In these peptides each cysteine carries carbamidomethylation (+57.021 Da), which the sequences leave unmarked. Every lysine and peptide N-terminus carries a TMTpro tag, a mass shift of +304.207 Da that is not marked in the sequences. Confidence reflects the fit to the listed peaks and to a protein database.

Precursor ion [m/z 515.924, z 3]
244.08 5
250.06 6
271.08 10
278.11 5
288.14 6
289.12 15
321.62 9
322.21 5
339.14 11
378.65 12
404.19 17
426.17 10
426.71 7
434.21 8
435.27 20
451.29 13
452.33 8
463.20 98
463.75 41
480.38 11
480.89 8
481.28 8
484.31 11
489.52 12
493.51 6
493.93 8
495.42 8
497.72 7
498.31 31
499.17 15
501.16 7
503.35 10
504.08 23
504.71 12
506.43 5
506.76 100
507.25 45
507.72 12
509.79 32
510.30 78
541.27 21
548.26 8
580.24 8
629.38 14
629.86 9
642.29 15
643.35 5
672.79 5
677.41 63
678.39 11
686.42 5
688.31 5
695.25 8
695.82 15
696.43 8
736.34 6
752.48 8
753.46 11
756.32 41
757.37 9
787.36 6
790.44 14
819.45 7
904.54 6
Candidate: ENEINTHDGGR
ID confidence: 99%
Alternative assignments: none in contention
Formula: C56[13C]7H101N19[15N]2O24
Intensity explained: 37%
From protein: Glyoxalase/Bleomycin resistance protein/dioxygenase domain (KY5_5086c, A0A291QF46)
Annotated peaks: y5++ or y3-H2O = 271.08 | y3 = 289.12 | y6++ = 321.62 | y7++ = 378.65 | y4 = 404.19 | b1 = 434.21 | y8++ = 435.27 | b6++ = 503.35 | precursor-H2O+++ = 510.30 | y5 = 541.27 | b2 = 548.26 | b8++ = 629.38 | y6 = 642.29 | y6 M+1 = 643.35 | b3 = 677.41 | b3 M+1 = 678.39 | b10++ = 686.42 | y7 = 756.32 | y7 M+1 = 757.37 | b4 = 790.44 | b5 = 904.54

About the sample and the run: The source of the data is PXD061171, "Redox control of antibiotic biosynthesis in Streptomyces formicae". The sample comes from Streptomyces formicae. Sample conditions: material: whole-cell biomass; medium: SFM agar; time: 5 days growth. Proteolysis was carried out with trypsin. Run on Orbitrap Eclipse, fragmented with CID. The fragment scans are low resolution (about ±0.5 m/z).